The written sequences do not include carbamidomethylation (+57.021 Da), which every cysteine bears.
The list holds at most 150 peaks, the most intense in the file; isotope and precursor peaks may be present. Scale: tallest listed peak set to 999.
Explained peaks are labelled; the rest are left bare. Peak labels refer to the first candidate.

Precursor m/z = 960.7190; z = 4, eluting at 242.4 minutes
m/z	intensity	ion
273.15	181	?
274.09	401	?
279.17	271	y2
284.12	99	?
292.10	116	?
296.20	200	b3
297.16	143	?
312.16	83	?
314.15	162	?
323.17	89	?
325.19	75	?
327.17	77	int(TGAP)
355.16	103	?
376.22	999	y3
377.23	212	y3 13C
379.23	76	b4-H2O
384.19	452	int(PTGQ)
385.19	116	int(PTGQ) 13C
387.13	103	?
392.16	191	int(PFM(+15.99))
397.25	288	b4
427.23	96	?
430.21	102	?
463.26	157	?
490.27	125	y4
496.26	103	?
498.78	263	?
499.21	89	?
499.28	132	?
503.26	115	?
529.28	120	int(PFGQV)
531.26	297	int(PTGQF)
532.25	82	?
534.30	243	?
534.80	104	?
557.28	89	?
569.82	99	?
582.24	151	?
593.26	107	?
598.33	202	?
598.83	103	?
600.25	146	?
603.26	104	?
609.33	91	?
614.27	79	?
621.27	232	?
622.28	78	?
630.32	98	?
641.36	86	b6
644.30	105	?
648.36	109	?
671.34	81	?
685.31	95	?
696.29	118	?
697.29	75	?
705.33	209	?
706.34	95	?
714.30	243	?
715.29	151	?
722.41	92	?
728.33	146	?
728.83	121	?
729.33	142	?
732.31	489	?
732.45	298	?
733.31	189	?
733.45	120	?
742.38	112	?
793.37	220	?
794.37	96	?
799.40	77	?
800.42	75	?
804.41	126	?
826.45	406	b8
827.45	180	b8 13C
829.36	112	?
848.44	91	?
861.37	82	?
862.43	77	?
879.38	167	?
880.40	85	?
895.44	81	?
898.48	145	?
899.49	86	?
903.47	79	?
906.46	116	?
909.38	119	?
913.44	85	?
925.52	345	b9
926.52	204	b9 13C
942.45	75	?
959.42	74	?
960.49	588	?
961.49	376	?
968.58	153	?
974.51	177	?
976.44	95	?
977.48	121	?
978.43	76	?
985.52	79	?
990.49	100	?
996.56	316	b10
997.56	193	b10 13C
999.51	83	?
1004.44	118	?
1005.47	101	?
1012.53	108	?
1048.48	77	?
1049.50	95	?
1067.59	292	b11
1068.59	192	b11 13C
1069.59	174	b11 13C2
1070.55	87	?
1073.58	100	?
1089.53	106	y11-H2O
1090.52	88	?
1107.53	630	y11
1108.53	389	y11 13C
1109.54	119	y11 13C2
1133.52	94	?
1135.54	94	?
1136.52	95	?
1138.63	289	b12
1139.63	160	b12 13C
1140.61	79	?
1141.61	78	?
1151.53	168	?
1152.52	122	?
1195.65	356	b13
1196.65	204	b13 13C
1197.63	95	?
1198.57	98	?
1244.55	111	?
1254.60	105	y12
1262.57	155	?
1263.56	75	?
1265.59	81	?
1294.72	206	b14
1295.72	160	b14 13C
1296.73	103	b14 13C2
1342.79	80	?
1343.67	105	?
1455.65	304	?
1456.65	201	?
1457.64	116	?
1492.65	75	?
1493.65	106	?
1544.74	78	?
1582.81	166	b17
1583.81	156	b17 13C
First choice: PVVTPFGQVAAAGVSSNPFM(+15.99)TGAPTGQFPTGSSSTNPFL
Match confidence: probable
Modifications: oxidation on M20 | Monoisotopic mass: 3838.8512 Da | Precursor mass error: -1.1 ppm | Organism: Homo sapiens | Neutral mass: 3838.847 Da | Residues whose order the peaks leave open: P1-V3, P5-F6, G7-Q8, S15-N17, P18-Q27, P29-T35, F38-L39

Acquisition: Organism of origin: Homo sapiens. Fragmentation used: HCD.